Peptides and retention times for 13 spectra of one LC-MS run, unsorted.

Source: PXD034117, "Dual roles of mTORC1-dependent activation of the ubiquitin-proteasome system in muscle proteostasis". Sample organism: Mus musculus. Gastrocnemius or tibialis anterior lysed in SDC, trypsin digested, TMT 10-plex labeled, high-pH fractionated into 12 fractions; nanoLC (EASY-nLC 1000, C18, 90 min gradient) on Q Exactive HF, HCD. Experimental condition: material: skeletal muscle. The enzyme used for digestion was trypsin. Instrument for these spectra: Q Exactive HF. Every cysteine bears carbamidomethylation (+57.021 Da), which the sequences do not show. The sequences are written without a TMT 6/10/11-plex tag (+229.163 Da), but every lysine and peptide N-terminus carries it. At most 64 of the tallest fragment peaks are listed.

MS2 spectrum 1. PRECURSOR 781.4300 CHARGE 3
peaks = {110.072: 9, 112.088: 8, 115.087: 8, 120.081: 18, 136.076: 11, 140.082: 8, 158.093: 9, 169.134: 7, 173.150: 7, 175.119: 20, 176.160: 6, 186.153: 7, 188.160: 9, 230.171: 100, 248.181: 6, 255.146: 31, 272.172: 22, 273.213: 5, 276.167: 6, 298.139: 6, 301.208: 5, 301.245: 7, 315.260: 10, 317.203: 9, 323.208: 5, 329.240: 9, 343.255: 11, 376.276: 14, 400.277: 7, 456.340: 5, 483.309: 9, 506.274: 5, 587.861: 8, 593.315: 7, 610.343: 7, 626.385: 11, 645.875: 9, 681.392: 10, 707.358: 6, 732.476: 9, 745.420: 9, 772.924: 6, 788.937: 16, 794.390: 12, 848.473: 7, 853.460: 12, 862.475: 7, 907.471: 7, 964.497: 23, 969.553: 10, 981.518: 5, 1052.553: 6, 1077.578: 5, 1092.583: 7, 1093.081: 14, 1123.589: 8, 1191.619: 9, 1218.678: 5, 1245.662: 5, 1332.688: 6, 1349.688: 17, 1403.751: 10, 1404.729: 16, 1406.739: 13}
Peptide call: VASRPGPVPEAAQSFLYAPR (90%)
Ion assignments:
imm(R-17): 112.088
imm(F): 120.081
imm(Y): 136.076
y1-17: 158.093
y1: 175.119
whole tag: 230.171
y2-17: 255.146
y2: 272.172
int(PEA): 298.139
a1: 301.245
b1: 329.240
b2: 400.277
y4: 506.274
b4-17: 626.385
b11^2: 645.875
b12^2: 681.392
b13^2: 745.420
b14^2: 788.937
y7: 853.460
b15^2: 862.475
y8-17: 964.497
y8: 981.518
y9: 1052.553
y10: 1123.589
y12: 1349.688
Eluted at 55.4 min

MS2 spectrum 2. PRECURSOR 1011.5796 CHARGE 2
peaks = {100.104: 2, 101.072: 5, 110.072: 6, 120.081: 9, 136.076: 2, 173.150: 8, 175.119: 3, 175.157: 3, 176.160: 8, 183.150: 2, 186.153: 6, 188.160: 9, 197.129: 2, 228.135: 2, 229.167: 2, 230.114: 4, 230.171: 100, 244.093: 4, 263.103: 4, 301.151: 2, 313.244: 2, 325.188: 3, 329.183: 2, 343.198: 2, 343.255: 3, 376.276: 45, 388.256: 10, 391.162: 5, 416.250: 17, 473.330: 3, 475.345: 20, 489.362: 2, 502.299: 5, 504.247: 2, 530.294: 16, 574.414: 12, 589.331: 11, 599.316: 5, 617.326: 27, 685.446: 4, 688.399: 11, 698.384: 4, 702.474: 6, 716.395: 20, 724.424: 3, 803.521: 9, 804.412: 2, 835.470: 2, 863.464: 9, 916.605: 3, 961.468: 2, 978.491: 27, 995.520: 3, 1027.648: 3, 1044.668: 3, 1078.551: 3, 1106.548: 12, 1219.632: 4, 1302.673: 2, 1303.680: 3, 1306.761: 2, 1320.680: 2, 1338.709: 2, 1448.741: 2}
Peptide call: WNSVFDQLTQVVK (99%)
Ion assignments:
imm(Q): 101.072
imm(F): 120.081
int(QV): 228.135
int(TQ): 230.114
whole tag: 230.171
int(DQ): 244.093
int(FD): 263.103
int(NSV): 301.151
int(QLT-18): 325.188
int(TQV): 329.183
int(QLT): 343.198
y1: 376.276
a1: 388.256
int(FDQ): 391.162
b1: 416.250
y2: 475.345
a2: 502.299
int(FDQL): 504.247
b2: 530.294
y3: 574.414
a3: 589.331
b3-18: 599.316
b3: 617.326
y4-17: 685.446
a4: 688.399
b4-18: 698.384
y4: 702.474
b4: 716.395
y5: 803.521
a5: 835.470
b5: 863.464
y6: 916.605
b6-17: 961.468
b6: 978.491
y7: 1044.668
a7: 1078.551
b7: 1106.548
b8: 1219.632
b9-18: 1302.673
b9-18 isotope: 1303.680
y9: 1306.761
b9: 1320.680
b10: 1448.741
Eluted at 90.2 min

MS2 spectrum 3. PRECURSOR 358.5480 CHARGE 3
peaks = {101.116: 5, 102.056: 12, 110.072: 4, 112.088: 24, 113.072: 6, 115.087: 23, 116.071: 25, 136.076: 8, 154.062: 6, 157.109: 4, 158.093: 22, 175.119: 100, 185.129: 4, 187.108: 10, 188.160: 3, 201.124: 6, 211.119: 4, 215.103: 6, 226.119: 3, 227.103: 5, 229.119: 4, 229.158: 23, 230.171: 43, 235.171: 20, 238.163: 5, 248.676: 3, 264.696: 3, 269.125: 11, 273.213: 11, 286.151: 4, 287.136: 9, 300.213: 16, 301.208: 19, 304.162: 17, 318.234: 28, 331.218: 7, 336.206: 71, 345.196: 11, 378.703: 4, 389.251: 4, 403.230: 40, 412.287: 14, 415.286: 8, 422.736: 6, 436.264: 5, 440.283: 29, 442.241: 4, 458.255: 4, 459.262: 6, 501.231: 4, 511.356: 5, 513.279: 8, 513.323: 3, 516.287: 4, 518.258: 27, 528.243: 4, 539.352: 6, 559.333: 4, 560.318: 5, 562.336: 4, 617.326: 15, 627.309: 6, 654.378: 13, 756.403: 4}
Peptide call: ARVDVER (99%)
Ion assignments:
imm(E): 102.056
imm(R-17): 112.088
y1-18: 157.109
y1-17: 158.093
y1: 175.119
int(VD-28): 187.108
int(VE-28): 201.124
int(VD): 215.103
int(VE): 229.119
b2^2: 229.158
whole tag: 230.171
a1: 273.213
y2-18: 286.151
y2-17: 287.136
b1: 301.208
y2: 304.162
b4^2: 336.206
y6-17^2: 378.703
y3: 403.230
b2-17: 440.283
y4-17: 501.231
y4: 518.258
b3-17: 539.352
y5: 617.326
b4-17: 654.378
y6-17: 756.403
Eluted at 18.9 min

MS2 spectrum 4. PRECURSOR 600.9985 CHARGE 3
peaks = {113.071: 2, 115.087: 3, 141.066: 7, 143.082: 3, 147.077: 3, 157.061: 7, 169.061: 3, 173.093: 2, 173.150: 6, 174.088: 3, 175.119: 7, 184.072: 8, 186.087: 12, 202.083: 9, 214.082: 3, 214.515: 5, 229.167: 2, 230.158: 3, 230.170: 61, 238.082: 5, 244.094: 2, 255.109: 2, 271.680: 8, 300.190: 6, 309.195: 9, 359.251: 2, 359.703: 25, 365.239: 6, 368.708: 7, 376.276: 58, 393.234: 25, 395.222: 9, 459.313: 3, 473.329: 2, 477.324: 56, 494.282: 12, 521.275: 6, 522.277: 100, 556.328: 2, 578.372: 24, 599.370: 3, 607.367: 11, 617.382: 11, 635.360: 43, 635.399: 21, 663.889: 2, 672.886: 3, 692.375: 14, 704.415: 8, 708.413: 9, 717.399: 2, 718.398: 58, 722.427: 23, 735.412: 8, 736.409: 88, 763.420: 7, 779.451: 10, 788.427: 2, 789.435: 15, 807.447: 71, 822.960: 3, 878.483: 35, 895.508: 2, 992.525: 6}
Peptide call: YEITAANSSGTTK (99%)
Ion assignments:
int(AA-28): 115.087
int(AA): 143.082
int(TA): 173.093
int(NS-28): 174.088
int(NS-18): 184.072
int(AN): 186.087
int(NS): 202.083
y2-18^2: 230.158
whole tag: 230.170
y4-18^2: 309.195
y1-17: 359.251
a1: 365.239
y1: 376.276
b1: 393.234
y2-18: 459.313
y2: 477.324
a2: 494.282
b2: 522.277
y3: 578.372
a3: 607.367
y4-18: 617.382
b3: 635.360
y4: 635.399
y5-18: 704.415
a4: 708.413
b4-18: 718.398
y5: 722.427
b4: 736.409
a5: 779.451
b5-18: 789.435
b5: 807.447
b6: 878.483
b7: 992.525
Eluted at 40.4 min

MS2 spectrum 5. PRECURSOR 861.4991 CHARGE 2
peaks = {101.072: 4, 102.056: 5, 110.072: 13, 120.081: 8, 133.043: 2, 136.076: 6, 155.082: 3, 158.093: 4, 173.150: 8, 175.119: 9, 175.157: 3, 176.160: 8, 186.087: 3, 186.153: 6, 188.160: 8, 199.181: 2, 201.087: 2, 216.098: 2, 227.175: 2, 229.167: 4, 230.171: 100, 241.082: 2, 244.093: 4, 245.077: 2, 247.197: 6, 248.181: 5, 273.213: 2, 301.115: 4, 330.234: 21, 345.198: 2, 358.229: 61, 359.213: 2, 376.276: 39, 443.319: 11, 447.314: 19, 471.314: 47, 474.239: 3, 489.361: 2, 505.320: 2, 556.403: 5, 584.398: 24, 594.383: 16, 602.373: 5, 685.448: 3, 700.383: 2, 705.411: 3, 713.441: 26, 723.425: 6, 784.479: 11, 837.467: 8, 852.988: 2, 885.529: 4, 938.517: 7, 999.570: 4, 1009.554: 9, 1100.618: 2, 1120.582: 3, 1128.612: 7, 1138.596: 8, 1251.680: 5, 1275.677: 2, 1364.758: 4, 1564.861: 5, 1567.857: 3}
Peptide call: QLIEATNEFAK (99%)
Ion assignments:
imm(Q): 101.072
imm(E): 102.056
imm(F): 120.081
int(LI-28): 199.181
int(EA): 201.087
int(TN): 216.098
int(LI): 227.175
whole tag: 230.171
int(NE): 244.093
a1: 330.234
b1: 358.229
y1: 376.276
a2: 443.319
y2: 447.314
b2: 471.314
a3: 556.403
b3: 584.398
y3: 594.383
a4: 685.448
y4-18: 705.411
b4: 713.441
y4: 723.425
b5: 784.479
y5: 837.467
parent-17^2: 852.988
b6: 885.529
y6: 938.517
b7: 999.570
y7: 1009.554
a8: 1100.618
y8-18: 1120.582
b8: 1128.612
y8: 1138.596
y9: 1251.680
b9: 1275.677
y10: 1364.758
Eluted at 61.5 min

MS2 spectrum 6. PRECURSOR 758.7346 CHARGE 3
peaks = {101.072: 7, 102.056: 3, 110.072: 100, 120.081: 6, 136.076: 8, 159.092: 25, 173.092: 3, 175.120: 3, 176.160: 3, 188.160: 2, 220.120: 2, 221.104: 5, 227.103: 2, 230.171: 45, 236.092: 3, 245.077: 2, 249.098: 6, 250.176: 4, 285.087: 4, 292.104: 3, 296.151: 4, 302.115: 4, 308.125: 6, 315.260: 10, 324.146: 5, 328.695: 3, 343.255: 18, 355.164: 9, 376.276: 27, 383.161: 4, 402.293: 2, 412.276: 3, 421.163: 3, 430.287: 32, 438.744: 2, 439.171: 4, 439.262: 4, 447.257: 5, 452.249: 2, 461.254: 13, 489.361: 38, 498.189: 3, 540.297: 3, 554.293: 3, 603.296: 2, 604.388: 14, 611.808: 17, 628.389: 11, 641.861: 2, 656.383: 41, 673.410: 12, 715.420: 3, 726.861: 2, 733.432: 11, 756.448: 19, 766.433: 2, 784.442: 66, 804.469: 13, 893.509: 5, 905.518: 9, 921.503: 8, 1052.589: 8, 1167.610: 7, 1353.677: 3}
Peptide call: ISPEQHWDFTAEDLK (99%)
Ion assignments:
imm(Q): 101.072
imm(E): 102.056
imm(H): 110.072
imm(F): 120.081
imm(W): 159.092
int(TA): 173.092
int(PE): 227.103
whole tag: 230.171
int(ED): 245.077
int(HW-28): 296.151
int(WD): 302.115
a1: 315.260
int(HW): 324.146
b1: 343.255
int(PEQ): 355.164
y1: 376.276
a2: 402.293
b2-18: 412.276
b2: 430.287
int(HWD): 439.171
b6-18^2: 452.249
b6^2: 461.254
y2: 489.361
b7^2: 554.293
b8-17^2: 603.296
y3: 604.388
b8^2: 611.808
a4: 628.389
b4: 656.383
y4-18: 715.420
b10-18^2: 726.861
y4: 733.432
a5: 756.448
b5-18: 766.433
b5: 784.442
y5: 804.469
a6: 893.509
y6: 905.518
b6: 921.503
y7: 1052.589
y8: 1167.610
Eluted at 68.0 min

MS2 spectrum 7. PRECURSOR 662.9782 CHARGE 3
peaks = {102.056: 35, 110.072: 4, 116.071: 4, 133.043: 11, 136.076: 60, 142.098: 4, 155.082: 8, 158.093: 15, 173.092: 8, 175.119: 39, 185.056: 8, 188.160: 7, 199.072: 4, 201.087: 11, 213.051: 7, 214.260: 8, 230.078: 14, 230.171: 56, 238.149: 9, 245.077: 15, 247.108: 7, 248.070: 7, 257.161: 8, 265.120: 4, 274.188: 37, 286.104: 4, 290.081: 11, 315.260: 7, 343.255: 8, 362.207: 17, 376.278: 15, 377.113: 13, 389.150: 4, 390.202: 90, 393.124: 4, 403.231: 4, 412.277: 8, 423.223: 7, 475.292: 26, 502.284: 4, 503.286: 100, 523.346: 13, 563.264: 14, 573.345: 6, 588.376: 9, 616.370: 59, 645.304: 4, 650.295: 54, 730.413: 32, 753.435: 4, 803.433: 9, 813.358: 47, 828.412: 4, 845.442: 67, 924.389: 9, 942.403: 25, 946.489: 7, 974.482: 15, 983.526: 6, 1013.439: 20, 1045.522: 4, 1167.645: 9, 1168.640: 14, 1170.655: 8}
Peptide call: CLLNDEAEYSCEVR (99%)
Ion assignments:
imm(E): 102.056
imm(C(cam)): 133.043
imm(Y): 136.076
y1-17: 158.093
int(EA-28): 173.092
y1: 175.119
int(EA): 201.087
int(ND): 230.078
whole tag: 230.171
int(DE): 245.077
int(SC): 248.070
y2-17: 257.161
y2: 274.188
int(CE): 290.081
a1: 362.207
int(SCE): 377.113
int(CEV): 389.150
b1: 390.202
y3: 403.231
a2: 475.292
b2: 503.286
y4: 563.264
a3: 588.376
b3: 616.370
y5: 650.295
b4: 730.413
y6: 813.358
b5-17: 828.412
b5: 845.442
y7-18: 924.389
y7: 942.403
a6: 946.489
b6: 974.482
y8: 1013.439
b7: 1045.522
Eluted at 48.6 min

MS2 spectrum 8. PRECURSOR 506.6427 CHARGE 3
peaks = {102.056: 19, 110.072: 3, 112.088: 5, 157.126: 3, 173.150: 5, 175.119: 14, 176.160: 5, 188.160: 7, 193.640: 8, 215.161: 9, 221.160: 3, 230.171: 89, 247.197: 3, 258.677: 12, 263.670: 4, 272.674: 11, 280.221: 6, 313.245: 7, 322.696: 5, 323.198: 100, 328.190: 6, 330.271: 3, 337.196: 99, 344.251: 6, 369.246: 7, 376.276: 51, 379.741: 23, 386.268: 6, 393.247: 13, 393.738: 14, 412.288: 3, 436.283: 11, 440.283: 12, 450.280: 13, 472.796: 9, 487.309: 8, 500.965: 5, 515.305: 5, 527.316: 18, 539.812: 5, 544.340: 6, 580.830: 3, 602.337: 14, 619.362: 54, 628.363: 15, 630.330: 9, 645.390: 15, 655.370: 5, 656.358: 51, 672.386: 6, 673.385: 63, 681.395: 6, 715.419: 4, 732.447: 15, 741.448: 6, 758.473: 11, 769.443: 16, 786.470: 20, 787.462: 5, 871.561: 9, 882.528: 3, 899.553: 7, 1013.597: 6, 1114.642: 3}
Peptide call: RASEILNEK (99%)
Ion assignments:
imm(E): 102.056
imm(R-17): 112.088
b1^2: 193.640
whole tag: 230.171
b3-18^2: 263.670
b3^2: 272.674
b4-18^2: 328.190
b4^2: 337.196
y1: 376.276
b1: 386.268
b5^2: 393.738
b2-17: 440.283
b6^2: 450.280
y2-18: 487.309
parent-17^3: 500.965
b3-17: 527.316
b3: 544.340
y3-17: 602.337
y3: 619.362
a4: 645.390
b4-18: 655.370
b4-17: 656.358
b4: 673.385
y4-17: 715.419
y4: 732.447
a5: 758.473
b5-17: 769.443
b5: 786.470
a6: 871.561
b6-17: 882.528
b6: 899.553
b7: 1013.597
y8-18: 1114.642
Eluted at 30.9 min

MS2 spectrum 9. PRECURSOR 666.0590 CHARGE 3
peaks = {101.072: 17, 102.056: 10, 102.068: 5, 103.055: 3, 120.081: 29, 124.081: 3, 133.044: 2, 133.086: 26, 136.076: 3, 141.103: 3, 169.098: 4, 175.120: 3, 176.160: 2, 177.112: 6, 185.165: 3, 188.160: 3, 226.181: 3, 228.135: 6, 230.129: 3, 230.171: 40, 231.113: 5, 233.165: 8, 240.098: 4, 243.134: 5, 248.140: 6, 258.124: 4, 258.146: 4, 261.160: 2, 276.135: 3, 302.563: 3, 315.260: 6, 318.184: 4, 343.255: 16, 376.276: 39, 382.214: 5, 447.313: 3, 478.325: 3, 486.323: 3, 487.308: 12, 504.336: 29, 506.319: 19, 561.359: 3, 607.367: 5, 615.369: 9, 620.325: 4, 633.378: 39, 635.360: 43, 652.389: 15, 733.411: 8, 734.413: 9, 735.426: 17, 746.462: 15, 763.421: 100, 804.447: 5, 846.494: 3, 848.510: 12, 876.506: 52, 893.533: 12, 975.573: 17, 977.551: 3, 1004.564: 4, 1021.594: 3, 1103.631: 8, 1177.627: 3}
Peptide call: LYEQLVQFIEQK (99%)
Ion assignments:
imm(Q): 101.072
imm(E): 102.056
imm(F): 120.081
imm(Y): 136.076
int(VQ): 228.135
whole tag: 230.171
int(FI-28): 233.165
int(IE): 243.134
int(QF-28): 248.140
int(FI): 261.160
int(QF): 276.135
a1: 315.260
b1: 343.255
y1: 376.276
a2: 478.325
y2-18: 486.323
y2-17: 487.308
y2: 504.336
b2: 506.319
a3: 607.367
y3-18: 615.369
y3: 633.378
b3: 635.360
a4: 735.426
y4: 746.462
b4: 763.421
a5: 848.510
b5: 876.506
y5: 893.533
b6: 975.573
y6-17: 1004.564
y6: 1021.594
b7: 1103.631
Eluted at 95.9 min

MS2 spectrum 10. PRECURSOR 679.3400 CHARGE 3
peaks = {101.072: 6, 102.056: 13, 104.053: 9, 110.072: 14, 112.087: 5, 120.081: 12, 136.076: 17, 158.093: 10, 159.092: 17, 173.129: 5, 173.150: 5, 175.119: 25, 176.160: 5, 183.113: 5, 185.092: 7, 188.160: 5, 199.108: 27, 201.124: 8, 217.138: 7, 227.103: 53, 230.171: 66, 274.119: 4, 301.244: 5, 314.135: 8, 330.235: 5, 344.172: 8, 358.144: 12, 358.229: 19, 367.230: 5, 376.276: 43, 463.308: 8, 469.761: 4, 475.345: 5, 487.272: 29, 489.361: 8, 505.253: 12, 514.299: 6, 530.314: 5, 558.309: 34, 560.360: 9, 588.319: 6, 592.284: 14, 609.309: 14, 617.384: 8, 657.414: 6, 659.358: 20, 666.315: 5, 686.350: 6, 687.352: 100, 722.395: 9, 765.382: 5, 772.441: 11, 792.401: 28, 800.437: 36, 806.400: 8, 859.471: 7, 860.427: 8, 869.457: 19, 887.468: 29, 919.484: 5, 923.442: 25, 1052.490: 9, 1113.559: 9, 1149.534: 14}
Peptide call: QEAELSPEMISSGSWR (99%)
Ion assignments:
imm(Q): 101.072
imm(E): 102.056
imm(M): 104.053
imm(R-17): 112.087
y1-17: 158.093
imm(W): 159.092
int(LS-28): 173.129
y1: 175.119
int(LS-18): 183.113
int(SP): 185.092
int(PE-28): 199.108
int(LS): 201.124
int(PE): 227.103
whole tag: 230.171
int(SW): 274.119
int(SPE): 314.135
a1: 330.235
y2-17: 344.172
int(PEM): 358.144
b1: 358.229
b2: 487.272
y4: 505.253
a3: 530.314
b3: 558.309
y5: 592.284
a4: 659.358
b4: 687.352
a5: 772.441
y7: 792.401
b5: 800.437
a6: 859.471
b6-18: 869.457
b6: 887.468
y8: 923.442
y9: 1052.490
b8: 1113.559
y10: 1149.534
Eluted at 60.9 min

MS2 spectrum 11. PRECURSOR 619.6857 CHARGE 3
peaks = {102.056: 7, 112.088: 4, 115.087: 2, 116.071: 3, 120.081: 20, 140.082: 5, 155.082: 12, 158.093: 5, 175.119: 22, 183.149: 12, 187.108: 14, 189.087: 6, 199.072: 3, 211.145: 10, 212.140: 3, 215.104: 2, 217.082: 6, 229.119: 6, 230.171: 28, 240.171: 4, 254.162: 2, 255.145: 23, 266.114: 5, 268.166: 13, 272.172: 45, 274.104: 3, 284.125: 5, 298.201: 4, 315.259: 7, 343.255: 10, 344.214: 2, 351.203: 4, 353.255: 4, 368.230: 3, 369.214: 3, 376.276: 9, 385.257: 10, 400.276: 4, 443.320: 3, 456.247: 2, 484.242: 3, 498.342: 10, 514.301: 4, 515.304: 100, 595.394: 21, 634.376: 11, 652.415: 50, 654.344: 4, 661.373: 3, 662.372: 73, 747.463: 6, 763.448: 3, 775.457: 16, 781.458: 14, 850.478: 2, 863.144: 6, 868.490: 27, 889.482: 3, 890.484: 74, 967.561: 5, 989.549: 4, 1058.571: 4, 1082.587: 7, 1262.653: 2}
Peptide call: IGDFIDVSEGPLIPR (99%)
Ion assignments:
imm(E): 102.056
imm(R-17): 112.088
imm(F): 120.081
int(GP): 155.082
y1-17: 158.093
y1: 175.119
int(PL-28): 183.149
int(VS): 187.108
int(SE-28): 189.087
int(SE-18): 199.072
int(PL): 211.145
int(DV): 215.104
int(SE): 217.082
int(ID): 229.119
whole tag: 230.171
y2-18: 254.162
y2-17: 255.145
int(EGP-18): 266.114
int(GPL): 268.166
y2: 272.172
int(SEG): 274.104
int(EGP): 284.125
y5^2: 298.201
a1: 315.259
b1: 343.255
y3-17: 368.230
y3: 385.257
b2: 400.276
y4: 498.342
b3: 515.304
y5: 595.394
a4: 634.376
y6: 652.415
b4: 662.372
a5: 747.463
y7-18: 763.448
b5: 775.457
y7: 781.458
y8-18: 850.478
y8: 868.490
b6: 890.484
y9: 967.561
b7: 989.549
b8-18: 1058.571
y10: 1082.587
b10: 1262.653
Eluted at 86.8 min

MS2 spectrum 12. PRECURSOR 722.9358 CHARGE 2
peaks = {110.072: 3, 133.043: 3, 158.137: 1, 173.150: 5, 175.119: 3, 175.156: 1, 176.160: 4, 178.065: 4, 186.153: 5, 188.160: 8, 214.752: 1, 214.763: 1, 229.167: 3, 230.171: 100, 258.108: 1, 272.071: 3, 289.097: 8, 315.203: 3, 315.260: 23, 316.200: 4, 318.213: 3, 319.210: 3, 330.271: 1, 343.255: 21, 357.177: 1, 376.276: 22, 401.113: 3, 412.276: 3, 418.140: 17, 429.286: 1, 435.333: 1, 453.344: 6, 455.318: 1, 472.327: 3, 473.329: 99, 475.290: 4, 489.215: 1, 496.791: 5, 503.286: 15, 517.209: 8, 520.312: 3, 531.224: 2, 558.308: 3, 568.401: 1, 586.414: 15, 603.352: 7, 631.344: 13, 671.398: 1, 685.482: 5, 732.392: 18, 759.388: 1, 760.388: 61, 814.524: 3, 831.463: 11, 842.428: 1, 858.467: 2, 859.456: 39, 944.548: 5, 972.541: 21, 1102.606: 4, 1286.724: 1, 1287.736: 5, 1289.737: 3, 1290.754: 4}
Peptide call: ICQEVLPK (99%)
Ion assignments:
imm(C(cam)): 133.043
whole tag: 230.171
int(QE): 258.108
int(CQ): 289.097
a1: 315.260
b1: 343.255
int(QEV): 357.177
y1: 376.276
int(CQE): 418.140
y2-18: 455.318
y2: 473.329
a2: 475.290
b2: 503.286
int(CQEV): 517.209
y3-18: 568.401
y3: 586.414
a3: 603.352
b3: 631.344
y4: 685.482
a4: 732.392
b4: 760.388
y5: 814.524
a5: 831.463
b5-17: 842.428
b5: 859.456
a6: 944.548
b6: 972.541
y7: 1102.606
Eluted at 49.2 min

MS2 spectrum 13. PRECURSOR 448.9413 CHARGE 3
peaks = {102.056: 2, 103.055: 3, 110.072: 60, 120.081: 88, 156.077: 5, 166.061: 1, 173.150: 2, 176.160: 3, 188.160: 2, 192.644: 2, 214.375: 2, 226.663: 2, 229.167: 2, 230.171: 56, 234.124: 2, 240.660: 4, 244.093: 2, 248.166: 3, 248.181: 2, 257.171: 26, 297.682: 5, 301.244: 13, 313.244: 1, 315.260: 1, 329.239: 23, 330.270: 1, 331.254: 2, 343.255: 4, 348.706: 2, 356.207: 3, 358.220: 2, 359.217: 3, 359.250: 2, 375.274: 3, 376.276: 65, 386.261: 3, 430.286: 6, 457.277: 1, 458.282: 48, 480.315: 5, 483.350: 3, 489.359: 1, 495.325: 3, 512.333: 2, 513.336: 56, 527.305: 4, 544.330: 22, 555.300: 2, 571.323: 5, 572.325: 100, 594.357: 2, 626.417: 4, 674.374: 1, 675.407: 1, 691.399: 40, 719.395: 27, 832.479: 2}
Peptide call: VENFIHK (99%)
Ion assignments:
imm(E): 102.056
imm(H): 110.072
imm(F): 120.081
whole tag: 230.171
int(EN): 244.093
y2^2: 257.171
a1: 301.244
b1: 329.239
y1-17: 359.250
y1: 376.276
a2: 430.286
b2: 458.282
y2-18: 495.325
y2: 513.336
a3: 544.330
b3-17: 555.300
b3: 572.325
y3: 626.417
a4: 691.399
b4: 719.395
b5: 832.479
Eluted at 43.8 min